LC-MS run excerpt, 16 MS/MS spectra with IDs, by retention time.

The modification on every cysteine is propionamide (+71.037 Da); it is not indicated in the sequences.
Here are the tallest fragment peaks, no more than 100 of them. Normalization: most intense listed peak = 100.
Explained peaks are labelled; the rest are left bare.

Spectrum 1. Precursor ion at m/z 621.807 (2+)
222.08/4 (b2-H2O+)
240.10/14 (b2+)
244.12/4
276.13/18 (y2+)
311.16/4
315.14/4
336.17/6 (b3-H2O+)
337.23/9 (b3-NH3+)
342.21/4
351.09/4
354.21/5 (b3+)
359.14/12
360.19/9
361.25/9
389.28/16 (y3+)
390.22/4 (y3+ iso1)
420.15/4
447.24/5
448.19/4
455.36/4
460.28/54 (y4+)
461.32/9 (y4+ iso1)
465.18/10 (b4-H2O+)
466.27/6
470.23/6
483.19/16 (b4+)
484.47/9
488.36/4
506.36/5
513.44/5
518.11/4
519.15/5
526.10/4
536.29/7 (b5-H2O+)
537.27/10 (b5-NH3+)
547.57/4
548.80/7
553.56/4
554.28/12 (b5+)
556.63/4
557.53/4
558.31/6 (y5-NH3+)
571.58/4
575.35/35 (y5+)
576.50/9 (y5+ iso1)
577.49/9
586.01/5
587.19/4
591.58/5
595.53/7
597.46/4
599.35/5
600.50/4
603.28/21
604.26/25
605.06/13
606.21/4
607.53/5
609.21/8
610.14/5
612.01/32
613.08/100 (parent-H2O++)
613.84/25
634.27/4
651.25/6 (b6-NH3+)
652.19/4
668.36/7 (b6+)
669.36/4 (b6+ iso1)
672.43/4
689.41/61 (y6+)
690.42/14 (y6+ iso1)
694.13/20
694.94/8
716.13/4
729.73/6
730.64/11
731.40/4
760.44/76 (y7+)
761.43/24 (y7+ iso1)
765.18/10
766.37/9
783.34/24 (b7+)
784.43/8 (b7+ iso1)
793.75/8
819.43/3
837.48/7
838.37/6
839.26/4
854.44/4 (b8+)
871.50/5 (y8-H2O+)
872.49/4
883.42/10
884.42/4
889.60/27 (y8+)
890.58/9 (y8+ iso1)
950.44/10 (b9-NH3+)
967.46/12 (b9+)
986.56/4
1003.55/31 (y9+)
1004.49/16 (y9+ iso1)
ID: (pyro)-QKNEANDAITR (confidence 99%)

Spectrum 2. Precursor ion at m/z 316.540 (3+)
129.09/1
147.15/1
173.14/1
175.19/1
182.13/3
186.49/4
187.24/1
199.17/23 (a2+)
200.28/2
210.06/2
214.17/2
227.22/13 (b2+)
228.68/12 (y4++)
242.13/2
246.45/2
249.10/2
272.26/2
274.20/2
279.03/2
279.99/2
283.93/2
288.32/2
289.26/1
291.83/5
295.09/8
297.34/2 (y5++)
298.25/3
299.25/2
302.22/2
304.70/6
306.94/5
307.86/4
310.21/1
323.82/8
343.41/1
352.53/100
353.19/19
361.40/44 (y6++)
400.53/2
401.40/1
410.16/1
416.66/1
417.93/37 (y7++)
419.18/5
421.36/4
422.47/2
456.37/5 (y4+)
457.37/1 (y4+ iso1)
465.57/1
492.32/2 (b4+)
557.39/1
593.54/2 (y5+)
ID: LIQHPLVK (confidence 99%)

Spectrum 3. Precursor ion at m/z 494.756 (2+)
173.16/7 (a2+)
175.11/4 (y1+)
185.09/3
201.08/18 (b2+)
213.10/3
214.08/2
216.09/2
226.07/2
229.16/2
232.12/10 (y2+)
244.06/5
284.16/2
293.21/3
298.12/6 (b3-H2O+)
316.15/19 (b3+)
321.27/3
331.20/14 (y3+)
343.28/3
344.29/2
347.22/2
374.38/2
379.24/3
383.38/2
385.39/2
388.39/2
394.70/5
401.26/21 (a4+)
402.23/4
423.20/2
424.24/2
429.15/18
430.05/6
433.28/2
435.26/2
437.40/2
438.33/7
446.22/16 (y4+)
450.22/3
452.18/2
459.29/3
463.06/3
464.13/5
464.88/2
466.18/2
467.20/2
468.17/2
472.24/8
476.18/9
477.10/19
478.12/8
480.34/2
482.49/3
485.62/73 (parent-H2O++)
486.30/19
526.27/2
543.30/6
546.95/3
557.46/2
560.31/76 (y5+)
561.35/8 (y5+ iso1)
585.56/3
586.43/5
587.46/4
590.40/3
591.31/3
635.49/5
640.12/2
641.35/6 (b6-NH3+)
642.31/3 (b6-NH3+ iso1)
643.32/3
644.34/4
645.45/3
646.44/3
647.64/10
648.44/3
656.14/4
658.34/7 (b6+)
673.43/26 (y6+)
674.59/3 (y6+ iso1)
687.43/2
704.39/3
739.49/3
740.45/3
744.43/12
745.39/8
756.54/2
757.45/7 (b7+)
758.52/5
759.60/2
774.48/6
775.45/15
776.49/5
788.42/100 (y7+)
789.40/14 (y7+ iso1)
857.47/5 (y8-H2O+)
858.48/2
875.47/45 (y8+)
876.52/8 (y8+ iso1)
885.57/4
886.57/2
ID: ISDINDVGR (confidence 99%)

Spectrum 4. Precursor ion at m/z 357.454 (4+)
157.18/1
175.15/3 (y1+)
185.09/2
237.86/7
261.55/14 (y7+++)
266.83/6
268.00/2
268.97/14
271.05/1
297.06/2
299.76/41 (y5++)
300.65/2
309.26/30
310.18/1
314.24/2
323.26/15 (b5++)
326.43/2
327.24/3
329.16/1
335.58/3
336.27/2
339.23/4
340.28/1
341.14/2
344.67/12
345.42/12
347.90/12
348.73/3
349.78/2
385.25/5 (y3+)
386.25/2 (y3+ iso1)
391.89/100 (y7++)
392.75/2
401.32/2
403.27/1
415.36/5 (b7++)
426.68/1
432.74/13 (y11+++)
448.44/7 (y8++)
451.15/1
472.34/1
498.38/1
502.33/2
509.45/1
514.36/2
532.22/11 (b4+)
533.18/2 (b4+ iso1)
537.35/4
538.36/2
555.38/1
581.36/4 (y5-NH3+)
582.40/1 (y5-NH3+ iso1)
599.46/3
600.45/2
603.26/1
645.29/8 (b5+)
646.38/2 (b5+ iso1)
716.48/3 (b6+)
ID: MRDELALGRPLR (confidence 99%)

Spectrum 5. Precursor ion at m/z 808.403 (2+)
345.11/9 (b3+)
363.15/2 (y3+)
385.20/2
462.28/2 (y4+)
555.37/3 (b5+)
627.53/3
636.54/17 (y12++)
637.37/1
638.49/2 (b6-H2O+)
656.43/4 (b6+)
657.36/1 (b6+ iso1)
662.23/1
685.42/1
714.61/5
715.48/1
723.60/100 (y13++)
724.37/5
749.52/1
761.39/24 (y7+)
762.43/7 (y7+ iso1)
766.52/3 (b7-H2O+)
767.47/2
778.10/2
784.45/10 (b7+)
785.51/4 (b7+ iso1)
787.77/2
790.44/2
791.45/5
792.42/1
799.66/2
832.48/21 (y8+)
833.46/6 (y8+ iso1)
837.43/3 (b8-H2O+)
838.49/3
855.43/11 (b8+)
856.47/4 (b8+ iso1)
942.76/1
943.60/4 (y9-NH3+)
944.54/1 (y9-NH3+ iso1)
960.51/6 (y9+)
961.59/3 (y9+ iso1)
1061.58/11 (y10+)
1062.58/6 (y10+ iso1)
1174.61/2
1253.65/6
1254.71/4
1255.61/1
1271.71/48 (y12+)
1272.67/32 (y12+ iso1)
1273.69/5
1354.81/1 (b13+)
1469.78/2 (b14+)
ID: AVCPLTQAPSDVTDK (confidence 99%)

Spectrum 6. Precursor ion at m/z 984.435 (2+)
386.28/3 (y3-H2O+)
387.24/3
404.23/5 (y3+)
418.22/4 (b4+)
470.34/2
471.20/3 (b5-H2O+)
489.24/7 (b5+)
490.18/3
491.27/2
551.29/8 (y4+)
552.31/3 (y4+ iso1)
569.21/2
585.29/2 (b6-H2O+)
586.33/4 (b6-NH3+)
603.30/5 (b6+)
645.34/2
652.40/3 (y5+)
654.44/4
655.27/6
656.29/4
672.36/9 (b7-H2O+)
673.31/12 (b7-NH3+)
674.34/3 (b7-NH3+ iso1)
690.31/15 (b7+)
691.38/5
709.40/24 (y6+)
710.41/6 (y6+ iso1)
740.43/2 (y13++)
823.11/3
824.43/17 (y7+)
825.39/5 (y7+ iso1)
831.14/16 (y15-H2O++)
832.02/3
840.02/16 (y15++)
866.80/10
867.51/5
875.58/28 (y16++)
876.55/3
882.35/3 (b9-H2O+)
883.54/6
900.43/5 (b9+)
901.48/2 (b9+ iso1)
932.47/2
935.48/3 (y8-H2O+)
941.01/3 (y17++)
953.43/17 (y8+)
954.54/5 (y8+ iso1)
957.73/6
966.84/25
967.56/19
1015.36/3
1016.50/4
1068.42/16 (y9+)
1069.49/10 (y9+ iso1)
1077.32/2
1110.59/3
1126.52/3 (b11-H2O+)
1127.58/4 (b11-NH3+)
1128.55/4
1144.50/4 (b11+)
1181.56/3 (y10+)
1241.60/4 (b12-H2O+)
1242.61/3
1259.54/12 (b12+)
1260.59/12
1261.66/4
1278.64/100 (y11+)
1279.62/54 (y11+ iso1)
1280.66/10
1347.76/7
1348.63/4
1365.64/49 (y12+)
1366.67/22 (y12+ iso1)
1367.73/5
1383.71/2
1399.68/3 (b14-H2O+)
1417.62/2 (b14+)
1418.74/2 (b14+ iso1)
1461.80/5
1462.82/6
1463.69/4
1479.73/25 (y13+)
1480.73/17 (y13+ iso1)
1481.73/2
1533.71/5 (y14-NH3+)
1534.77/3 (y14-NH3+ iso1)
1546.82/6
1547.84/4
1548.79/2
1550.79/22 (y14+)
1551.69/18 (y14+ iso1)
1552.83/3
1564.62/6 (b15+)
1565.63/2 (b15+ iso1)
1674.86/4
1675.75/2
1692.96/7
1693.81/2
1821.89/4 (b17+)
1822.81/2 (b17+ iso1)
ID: SMAQANSPLDEDGTFQEK (confidence 99%)

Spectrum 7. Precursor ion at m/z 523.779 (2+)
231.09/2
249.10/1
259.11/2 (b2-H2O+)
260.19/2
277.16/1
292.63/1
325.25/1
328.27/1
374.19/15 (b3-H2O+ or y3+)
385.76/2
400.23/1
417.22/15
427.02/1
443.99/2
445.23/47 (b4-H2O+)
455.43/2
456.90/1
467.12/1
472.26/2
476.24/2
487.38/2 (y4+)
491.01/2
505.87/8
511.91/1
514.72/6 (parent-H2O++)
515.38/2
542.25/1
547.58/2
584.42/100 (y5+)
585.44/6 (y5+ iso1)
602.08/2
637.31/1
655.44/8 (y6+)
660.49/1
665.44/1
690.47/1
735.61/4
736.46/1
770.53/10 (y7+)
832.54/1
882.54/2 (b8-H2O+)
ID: EFDAPLNIK (confidence 99%)

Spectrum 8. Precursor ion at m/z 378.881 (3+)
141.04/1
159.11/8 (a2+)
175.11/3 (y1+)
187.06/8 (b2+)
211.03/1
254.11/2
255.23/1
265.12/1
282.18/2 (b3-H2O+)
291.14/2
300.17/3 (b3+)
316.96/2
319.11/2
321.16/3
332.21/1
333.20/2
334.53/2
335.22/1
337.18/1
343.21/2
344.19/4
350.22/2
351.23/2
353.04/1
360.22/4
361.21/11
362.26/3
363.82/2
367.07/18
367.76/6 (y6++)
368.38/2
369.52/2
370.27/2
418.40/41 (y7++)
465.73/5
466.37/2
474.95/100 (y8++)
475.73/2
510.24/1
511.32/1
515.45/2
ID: DALTGLFNKR (confidence 95%)

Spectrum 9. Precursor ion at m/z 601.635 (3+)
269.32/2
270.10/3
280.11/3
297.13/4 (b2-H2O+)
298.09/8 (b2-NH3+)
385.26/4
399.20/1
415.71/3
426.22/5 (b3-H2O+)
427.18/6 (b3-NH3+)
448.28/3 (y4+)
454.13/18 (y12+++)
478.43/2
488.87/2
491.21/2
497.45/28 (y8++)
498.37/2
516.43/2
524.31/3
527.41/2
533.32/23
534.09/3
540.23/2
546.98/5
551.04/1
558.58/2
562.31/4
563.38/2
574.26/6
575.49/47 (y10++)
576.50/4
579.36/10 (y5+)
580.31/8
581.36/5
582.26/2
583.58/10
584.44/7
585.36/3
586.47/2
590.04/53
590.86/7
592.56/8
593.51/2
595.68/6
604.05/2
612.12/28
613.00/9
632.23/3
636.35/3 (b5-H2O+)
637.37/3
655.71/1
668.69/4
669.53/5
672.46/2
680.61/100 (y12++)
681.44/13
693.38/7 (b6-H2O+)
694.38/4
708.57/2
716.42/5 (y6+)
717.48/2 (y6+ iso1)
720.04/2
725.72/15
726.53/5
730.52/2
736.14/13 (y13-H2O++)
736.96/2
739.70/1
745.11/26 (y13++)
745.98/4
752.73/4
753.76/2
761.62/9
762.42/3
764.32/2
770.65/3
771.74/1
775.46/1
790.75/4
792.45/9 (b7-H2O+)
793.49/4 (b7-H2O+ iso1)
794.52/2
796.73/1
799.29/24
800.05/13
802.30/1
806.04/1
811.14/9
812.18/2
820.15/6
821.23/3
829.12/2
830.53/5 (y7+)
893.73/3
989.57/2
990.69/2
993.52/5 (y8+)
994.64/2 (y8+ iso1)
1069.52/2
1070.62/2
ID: QWEPIGVYNHMTTVK (confidence 99%)

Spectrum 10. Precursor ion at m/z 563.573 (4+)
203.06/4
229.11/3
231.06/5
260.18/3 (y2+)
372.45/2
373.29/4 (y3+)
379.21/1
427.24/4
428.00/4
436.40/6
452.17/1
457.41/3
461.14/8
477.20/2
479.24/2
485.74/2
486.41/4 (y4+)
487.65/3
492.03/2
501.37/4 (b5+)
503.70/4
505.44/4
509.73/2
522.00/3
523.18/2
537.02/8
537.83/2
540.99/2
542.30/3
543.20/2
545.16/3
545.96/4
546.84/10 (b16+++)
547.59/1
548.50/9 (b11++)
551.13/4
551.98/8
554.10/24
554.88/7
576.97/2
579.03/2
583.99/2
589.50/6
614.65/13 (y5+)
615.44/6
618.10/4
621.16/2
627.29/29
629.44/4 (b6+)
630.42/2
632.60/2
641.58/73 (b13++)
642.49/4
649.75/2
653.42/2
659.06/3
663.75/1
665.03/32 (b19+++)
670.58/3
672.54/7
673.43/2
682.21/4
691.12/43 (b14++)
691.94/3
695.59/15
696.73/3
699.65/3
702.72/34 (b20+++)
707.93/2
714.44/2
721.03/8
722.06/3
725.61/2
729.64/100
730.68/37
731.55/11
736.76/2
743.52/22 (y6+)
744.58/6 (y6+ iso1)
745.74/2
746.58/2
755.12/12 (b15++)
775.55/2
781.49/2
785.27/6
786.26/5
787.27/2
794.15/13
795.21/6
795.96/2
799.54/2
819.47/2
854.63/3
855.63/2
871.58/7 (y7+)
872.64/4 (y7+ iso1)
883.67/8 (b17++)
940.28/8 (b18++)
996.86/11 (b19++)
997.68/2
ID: KGDTVKPGQAIGEVQEQLLIK (confidence 99%)

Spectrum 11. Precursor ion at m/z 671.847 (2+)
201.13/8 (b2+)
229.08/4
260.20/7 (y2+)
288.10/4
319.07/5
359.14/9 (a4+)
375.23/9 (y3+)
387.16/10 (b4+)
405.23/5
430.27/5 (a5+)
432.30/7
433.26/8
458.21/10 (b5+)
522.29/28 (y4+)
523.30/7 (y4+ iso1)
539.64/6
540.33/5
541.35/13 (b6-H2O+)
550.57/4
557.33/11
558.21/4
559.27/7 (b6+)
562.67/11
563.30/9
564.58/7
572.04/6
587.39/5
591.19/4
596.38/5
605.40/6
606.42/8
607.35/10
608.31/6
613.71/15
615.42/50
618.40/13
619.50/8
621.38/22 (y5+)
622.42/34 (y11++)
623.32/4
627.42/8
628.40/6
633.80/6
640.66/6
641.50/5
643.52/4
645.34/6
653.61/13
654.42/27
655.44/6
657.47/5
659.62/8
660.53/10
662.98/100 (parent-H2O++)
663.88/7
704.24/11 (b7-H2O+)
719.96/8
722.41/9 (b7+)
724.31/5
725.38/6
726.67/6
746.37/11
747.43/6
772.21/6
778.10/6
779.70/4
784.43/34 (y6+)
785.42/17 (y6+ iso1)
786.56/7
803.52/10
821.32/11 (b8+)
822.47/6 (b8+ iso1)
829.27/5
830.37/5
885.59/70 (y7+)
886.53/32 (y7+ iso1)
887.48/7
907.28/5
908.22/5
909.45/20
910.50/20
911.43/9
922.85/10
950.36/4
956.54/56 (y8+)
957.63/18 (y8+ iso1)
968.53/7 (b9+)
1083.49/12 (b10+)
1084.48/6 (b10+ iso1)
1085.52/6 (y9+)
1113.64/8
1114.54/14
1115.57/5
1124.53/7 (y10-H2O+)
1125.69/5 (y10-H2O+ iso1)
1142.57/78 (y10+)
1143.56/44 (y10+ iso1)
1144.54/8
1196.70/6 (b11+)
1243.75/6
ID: VTGEATYVFDLK (confidence 99%)

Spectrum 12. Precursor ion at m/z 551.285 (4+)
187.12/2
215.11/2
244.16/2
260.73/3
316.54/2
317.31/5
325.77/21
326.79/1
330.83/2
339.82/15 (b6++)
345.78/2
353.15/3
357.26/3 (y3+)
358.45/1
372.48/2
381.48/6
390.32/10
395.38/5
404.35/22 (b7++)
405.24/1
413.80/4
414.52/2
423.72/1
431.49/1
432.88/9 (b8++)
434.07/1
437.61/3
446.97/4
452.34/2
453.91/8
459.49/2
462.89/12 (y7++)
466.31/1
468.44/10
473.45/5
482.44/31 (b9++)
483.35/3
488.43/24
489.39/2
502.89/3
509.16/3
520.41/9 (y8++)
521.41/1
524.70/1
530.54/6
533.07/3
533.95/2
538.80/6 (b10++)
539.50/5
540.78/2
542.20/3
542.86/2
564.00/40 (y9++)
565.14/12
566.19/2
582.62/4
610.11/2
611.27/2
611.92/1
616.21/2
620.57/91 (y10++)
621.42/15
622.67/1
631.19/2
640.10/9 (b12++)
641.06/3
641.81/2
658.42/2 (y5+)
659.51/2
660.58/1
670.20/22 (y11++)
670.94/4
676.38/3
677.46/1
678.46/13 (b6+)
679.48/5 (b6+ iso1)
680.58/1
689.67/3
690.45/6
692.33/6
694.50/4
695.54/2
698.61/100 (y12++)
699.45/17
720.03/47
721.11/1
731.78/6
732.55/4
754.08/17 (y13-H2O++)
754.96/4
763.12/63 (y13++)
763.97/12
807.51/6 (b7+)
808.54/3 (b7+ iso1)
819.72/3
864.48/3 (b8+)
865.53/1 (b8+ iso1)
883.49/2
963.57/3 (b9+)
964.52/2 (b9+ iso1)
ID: KHADLLEGVISDEHWDLPK (confidence 99%)

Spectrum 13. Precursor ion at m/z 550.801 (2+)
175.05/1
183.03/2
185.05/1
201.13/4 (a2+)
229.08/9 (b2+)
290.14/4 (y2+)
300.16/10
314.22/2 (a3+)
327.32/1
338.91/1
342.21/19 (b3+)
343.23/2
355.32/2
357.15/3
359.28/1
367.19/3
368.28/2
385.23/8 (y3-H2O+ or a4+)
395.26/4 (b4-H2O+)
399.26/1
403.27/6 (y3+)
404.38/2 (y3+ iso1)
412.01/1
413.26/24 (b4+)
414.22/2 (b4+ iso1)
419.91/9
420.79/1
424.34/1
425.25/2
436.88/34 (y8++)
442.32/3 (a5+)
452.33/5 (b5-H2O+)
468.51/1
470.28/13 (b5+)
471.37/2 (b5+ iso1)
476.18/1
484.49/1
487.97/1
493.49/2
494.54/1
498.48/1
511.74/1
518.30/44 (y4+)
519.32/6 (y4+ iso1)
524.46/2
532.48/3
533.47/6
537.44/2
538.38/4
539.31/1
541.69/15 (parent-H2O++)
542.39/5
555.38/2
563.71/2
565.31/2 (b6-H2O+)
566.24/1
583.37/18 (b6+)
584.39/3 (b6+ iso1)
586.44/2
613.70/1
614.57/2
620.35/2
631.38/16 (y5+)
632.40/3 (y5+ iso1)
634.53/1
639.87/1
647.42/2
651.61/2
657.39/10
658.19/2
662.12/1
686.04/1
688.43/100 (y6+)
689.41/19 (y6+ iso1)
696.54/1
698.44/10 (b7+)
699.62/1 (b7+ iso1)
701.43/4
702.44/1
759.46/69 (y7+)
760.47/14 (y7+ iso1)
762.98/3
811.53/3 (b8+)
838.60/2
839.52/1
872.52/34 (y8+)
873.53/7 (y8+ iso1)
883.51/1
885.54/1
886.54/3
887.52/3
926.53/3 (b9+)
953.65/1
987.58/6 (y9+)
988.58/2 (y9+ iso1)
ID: IDIAGIDIDR (confidence 99%)

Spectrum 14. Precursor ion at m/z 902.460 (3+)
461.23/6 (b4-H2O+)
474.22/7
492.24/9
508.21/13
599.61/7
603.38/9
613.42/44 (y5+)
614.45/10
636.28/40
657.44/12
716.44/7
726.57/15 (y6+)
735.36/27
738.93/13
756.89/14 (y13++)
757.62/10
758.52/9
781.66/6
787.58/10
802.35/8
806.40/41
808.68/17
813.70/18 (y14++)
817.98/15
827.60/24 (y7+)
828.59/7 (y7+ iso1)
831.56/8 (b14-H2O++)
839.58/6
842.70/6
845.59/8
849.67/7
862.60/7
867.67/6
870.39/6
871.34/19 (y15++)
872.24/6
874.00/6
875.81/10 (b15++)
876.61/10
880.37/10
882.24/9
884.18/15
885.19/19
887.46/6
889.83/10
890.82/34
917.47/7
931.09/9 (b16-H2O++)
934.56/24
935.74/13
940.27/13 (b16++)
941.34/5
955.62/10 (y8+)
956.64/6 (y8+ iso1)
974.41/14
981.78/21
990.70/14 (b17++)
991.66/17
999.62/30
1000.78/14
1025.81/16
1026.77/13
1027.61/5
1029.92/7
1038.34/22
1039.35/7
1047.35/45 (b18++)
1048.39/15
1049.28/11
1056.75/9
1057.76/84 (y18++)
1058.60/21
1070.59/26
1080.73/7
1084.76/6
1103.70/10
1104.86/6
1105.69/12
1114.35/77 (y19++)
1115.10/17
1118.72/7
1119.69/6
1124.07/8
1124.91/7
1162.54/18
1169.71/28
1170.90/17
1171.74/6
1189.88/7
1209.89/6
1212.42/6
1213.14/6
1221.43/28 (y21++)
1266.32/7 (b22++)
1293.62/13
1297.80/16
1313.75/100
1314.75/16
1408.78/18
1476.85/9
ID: YTTIIDEEDIRESNAQTIPDILR (confidence 99%)

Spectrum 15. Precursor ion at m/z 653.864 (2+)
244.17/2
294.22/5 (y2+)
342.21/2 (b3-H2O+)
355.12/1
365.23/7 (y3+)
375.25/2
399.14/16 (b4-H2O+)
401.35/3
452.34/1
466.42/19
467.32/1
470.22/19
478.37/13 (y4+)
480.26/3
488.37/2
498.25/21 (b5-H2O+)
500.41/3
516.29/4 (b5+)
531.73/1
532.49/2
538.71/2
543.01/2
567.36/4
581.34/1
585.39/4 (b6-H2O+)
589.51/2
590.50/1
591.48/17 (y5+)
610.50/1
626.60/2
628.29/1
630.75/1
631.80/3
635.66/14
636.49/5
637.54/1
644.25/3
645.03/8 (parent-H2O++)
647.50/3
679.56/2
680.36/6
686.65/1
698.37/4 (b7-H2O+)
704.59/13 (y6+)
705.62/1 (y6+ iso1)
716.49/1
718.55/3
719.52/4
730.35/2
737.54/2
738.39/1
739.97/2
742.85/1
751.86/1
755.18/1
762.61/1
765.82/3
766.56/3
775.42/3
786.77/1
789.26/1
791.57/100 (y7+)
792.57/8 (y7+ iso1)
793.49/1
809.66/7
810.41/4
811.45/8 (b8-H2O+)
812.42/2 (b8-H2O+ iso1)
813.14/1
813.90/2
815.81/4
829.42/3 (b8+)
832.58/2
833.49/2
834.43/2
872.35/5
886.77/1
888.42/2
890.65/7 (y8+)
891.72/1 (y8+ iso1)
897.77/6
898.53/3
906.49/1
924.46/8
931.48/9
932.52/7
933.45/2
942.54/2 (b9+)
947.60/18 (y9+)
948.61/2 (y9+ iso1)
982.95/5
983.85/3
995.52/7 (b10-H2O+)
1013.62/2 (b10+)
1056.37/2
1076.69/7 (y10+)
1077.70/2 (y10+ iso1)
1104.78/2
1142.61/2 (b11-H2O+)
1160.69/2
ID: ETEGVSILLAFK (confidence 99%)

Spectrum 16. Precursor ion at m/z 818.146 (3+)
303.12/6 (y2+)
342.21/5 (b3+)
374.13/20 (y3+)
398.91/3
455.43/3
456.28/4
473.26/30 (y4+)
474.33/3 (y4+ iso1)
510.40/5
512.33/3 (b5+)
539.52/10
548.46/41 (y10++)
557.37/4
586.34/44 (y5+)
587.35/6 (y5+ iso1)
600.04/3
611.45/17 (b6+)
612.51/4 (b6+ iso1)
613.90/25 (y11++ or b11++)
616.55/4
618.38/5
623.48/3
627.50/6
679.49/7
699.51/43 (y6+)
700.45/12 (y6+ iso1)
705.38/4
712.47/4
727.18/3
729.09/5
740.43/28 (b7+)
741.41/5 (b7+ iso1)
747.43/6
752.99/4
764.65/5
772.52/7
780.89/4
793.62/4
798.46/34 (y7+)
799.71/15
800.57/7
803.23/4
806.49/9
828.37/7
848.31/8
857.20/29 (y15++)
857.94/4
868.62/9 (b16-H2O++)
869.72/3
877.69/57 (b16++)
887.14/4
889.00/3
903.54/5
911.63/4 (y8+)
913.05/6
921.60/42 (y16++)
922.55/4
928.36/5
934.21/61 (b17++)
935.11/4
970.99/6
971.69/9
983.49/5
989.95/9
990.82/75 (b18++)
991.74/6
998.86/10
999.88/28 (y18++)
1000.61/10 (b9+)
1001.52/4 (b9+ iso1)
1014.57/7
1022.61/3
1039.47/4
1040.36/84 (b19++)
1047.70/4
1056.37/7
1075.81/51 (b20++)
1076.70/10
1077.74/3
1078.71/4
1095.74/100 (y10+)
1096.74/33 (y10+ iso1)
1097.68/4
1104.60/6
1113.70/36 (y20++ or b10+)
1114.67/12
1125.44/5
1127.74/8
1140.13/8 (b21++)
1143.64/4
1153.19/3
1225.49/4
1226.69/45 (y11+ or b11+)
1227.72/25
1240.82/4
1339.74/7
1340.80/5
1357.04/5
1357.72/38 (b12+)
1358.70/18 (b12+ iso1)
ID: LIDIGVEPYLLMPSLVLIVAQR (confidence 99%)

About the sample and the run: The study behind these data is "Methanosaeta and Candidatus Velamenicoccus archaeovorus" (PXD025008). Sample conditions: run type: fraction series; organism: Methanosaeta and Candidatus Velamenicoccus archaeovorus (enrichment culture); material: cells; medium: methanogenic medium with limonene as carbon source; extract: 10 000 S pellet (10kS cells); fraction: gel slice 04. Peptides were produced with trypsin as the protease. Fragment spectra were generated by CID and measured on LTQ Orbitrap Velos. Fragment tolerance: 0.5 m/z.